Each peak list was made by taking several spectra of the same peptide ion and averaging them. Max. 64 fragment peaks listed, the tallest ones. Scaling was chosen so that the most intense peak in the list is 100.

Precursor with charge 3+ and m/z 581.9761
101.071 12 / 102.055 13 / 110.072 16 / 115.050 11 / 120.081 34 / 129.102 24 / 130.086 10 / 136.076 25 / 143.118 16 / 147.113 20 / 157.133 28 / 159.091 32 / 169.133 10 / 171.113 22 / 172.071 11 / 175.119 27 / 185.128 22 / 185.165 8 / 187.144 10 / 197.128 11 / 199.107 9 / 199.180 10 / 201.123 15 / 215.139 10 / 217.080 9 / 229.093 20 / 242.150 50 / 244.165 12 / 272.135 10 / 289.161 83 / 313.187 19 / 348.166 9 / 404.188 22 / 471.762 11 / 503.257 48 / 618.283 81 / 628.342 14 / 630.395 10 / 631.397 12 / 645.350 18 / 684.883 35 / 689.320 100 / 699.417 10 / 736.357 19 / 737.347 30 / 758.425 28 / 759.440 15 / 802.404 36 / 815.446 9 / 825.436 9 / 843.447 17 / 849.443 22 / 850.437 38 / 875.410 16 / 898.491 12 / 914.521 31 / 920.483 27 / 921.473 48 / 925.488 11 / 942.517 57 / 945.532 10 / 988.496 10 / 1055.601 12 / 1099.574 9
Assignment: GGNFLRPTVLADVDNR (confident)
PTMs: none
Formula: C75H122N24O24
Monoisotopic mass: 1742.9064 Da
Explained intensity: 58%
Cleavages seen: 13 of 15
Annotation: 115.050 -> b2; 120.081 -> imm F; 157.133 -> int(LA-CO); 171.113 -> int(PT-CO); 172.071 -> int(GN); 175.119 -> y1; 185.128 -> int(LA); 199.107 -> int(PT); 201.123 -> int(TV); 229.093 -> b3; 272.135 -> y2-NH3; 289.161 -> y2; 404.188 -> y3; 471.762 -> b9^2; 503.257 -> y4; 618.283 -> y5; 628.342 -> y11^2; 645.350 -> b6; 684.883 -> y12^2; 689.320 -> y6; 758.425 -> y13^2; 802.404 -> y7; 815.446 -> y14^2; 825.436 -> b8-H2O; 843.447 -> b8; 914.521 -> a9; 925.488 -> b9-NH3; 942.517 -> b9; 1055.601 -> b10; 1099.574 -> y10

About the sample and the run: The sample analysed here came from Escherichia coli. For these spectra the fragmentation method was HCD.